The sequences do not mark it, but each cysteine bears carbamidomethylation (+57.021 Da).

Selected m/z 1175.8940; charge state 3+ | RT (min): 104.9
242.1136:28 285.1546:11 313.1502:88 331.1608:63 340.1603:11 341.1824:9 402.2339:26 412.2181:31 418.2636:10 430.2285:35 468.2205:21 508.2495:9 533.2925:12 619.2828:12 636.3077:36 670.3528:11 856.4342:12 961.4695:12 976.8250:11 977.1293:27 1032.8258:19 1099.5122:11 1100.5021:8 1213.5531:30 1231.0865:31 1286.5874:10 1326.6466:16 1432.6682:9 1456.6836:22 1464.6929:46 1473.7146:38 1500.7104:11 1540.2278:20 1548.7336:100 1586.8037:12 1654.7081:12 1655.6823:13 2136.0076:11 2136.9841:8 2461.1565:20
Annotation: 418.2636 -> y4; 533.2925 -> y5; 670.3528 -> y6; 856.4342 -> y7; 1099.5122 -> y9; 1213.5531 -> y10; 1326.6466 -> y11; 1473.7146 -> y12; 1586.8037 -> y13; 2136.0076 -> y17; 2461.1565 -> y20; 1231.0865 -> y20++; 1464.6929 -> y24++; 1548.7336 -> y26++; 331.1608 -> b4; 430.2285 -> b5; 1456.6836 -> y12-NH3; 1286.5874 -> y21-NH3++; 1540.2278 -> y26-NH3++; 242.1136 -> b3-H2O; 313.1502 -> b4-H2O; 412.2181 -> b5-H2O; 402.2339 -> a5; 340.1603 -> internal PNQ; 468.2205 -> internal PNQQ; 508.2495 -> internal PAPNQ; 636.3077 -> internal PAPNQQ
Proposed peptide: ATSAVPAPNQQPEVFCNQIFINNEWHDAISK
Probability: 90%
Competing matches: n/a
Mods: only the fixed ones; Formula: C156H233N43O49S; Mass error: -5.1 ppm; Share of listed intensity explained: 82%; Backbone bonds with an ion: 14 of 30; Peptide ends: one end was not made by the enzyme; Stretches of unproven order: A1-A4, P6-A7, P8-Q11, P12-V14, F15-Q18, N23-E24, A28-K31

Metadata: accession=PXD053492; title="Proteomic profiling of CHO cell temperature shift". Sampled organism(s): Cricetulus griseus. Recorded for this sample: strain: CHO-K1 (monoclonal antibody producing); material: cells; medium: SFM-II; treatment: 37 °C (no shift). Protease: trypsin. Acquisition details: instrument Orbitrap Eclipse, fragmentation HCD.